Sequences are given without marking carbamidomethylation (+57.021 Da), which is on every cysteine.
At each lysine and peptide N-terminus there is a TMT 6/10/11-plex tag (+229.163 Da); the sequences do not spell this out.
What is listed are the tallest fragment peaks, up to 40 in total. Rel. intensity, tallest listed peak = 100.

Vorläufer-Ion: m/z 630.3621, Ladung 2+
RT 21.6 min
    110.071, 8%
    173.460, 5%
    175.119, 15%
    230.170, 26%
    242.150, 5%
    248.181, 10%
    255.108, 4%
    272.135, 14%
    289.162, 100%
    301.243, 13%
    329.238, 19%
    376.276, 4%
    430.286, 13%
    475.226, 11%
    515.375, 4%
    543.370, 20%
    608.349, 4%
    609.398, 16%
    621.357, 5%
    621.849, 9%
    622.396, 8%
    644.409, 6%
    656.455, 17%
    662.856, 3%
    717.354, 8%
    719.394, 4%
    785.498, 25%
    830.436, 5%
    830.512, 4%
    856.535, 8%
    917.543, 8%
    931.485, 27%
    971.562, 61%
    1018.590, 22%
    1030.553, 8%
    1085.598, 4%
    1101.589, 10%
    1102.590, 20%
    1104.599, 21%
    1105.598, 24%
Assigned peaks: y1 (175.119), y2 (289.162), y4 (475.226), y6 (717.354), y7 (830.436), y8 (931.485), b1 (329.238), b2 (430.286), b3 (543.370), b4 (656.455), b5 (785.498), b6 (856.535), b7 (971.562), b8 (1085.598), y2-NH3 (272.135), a1 (301.243), a3 (515.375), precursor-H2O²⁺ (621.357), precursor-NH3²⁺ (621.849), cleaved tag (230.170)
Possible sequences:
  VTILEADNR | very strong
Calculated mass: 1258.7084 Da; Precursor mass error: +1.0 ppm; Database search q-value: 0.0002; Protein match: L-amino-acid oxidase (IL4I1, Q96RQ9); Neutral mass: 1258.710 Da; Residues whose order the peaks leave open: none

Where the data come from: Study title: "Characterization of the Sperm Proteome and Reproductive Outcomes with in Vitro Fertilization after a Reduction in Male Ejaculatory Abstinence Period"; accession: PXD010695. The sample analysed here came from Homo sapiens. Sample details: material: sperm from semen; clinical group: normal. The peptides come from proteins digested with trypsin. Data were collected with HCD fragmentation on Orbitrap Fusion.